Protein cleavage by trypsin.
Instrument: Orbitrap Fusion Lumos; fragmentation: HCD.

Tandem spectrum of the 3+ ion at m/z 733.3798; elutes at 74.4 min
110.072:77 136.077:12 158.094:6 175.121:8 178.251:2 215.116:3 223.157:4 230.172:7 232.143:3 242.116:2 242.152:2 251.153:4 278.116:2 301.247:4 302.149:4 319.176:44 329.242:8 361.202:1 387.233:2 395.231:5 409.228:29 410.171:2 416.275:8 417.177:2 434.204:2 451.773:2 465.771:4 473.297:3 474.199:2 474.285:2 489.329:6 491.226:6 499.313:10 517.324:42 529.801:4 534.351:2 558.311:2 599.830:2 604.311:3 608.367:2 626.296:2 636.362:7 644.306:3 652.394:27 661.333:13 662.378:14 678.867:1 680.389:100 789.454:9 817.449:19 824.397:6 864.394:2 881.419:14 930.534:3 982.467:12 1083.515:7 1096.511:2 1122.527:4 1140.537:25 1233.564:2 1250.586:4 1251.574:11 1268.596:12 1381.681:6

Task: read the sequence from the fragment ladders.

In neutral form, the 3+ precursor at m/z 733.3798 has a mass of 2197.118 Da.

y series, read from the C-terminus, beginning at water plus a proton (19.018):
y1 175.121: +156.103 = R
y2 232.143: +57.022 = G
y3 319.176: +87.033 = S
y4 434.204: +115.028 = D
y5 491.226: +57.022 = G
y6 604.311: +113.085 = L/I
y7 661.333: +57.022 = G
y8 824.397: +163.064 = Y
y9 881.419: +57.022 = G
y10 982.467: +101.048 = T
y11 1083.515: +101.048 = T
y12 1140.537: +57.022 = G
y13 1268.596: +128.059 = Q
y14 1381.681: +113.085 = L/I
From the last y ion up to MH+: 816.44 = a gap that this step does not resolve

b series (read from the N-terminus; start 1.007, a proton):
b1 329.242: +328.235 = V with the terminal +229.16
b2 416.275: +87.033 = S
b3 517.324: +101.049 = T
b4 680.389: +163.065 = Y
b5 817.449: +137.060 = H
b6 930.534: +113.085 = L/I

Match: [+229.1629]-VSTYHLQGTTGYGLGDSGR, calculated mass 2197.097 Da. The masses do not tell L from I, so that choice is not read from the ladders.

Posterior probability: 0.99
Ions assigned: y1 (175.121), y2 (232.143), y3 (319.176), y4 (434.204), y5 (491.226), y6 (604.311), y7 (661.333), y8 (824.397), y9 (881.419), y10 (982.467), y11 (1083.515), y12 (1140.537), y13 (1268.596), y14 (1381.681), b1 (329.242), b2 (416.275), b3 (517.324), b4 (680.389), b5 (817.449), b5++ (409.228), b6 (930.534), b6++ (465.771), b7++ (529.801), b8++ (558.311), y1-NH3 (158.094), y2-NH3 (215.116), y3-NH3 (302.149), y4-NH3 (417.177), y5-NH3 (474.199), y7-NH3 (644.306), y9-NH3 (864.394), y12-H2O (1122.527), y13-H2O (1250.586), y13-NH3 (1251.574), b3-H2O (499.313), b4-H2O (662.378), b9-H2O++ (599.830), b11-H2O++ (678.867), a1 (301.247), a3 (489.329), a4 (652.394), a5 (789.454), internal HL-CO (223.157), internal LQ (242.152), internal HL (251.153), internal GYG (278.116), Imm-H (110.072), Imm-Y (136.077), cleaved tag (230.172)